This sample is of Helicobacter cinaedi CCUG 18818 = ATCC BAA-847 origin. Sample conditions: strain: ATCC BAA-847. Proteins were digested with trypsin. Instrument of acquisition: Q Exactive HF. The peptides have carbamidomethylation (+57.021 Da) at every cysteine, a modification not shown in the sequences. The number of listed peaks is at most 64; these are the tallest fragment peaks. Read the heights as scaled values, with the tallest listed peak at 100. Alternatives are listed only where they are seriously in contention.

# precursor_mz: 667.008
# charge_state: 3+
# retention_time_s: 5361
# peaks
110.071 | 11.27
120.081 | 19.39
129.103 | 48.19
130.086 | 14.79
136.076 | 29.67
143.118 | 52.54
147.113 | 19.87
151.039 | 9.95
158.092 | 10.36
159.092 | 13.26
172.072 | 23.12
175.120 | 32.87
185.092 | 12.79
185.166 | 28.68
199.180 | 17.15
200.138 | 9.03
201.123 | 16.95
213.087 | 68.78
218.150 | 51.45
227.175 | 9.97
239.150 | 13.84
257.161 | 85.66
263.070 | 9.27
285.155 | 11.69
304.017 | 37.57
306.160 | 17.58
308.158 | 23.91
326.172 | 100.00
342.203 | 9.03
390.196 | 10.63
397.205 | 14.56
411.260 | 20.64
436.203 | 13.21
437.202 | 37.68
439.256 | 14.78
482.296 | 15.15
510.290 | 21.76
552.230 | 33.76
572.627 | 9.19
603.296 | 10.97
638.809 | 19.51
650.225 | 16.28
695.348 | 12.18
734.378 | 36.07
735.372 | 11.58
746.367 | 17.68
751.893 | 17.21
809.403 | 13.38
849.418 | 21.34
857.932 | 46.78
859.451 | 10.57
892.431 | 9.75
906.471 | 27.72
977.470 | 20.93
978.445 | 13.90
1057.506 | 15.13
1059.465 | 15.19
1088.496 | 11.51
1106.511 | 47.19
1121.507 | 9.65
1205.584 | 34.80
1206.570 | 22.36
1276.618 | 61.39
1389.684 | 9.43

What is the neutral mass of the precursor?
It is 1998.002 Da, since (m/z − 1.00728) × 3 gives that value.

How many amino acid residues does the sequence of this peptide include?
Its length is 20 residues.

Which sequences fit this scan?
GGGIPDLIAVEQDTSRGDAK
Posterior probability: 99%

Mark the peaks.
129.103  y(1)-H2O
130.086  y(1)-NH3
147.113  y(1)
172.072  b(3)
200.138  y(2)-H2O
201.123  y(2)-NH3
218.150  y(2)
257.161  a(4)
285.155  b(4)
326.172  int IPD
342.203  int DLI
390.196  y(4)
439.256  int IPDL
510.290  int PDLIA
603.296  y(11) 2+
638.809  y(12) 2+
695.348  y(13) 2+
734.378  y(7)
751.893  y(14) 2+
809.403  y(15) 2+
849.418  y(8)
857.932  y(16) 2+
977.470  y(9)
1088.496  y(10)-H2O
1106.511  y(10)
1205.584  y(11)
1276.618  y(12)
1389.684  y(13)

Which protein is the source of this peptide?
Ketol-acid reductoisomerase (NADP(+)) (ilvC, A0AAI8MPY0), residues 145 to 164.

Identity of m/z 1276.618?
For m/z 1276.618, the assignment is y(12): the last 12 residues (AVEQDTSRGDAK), charge 1+.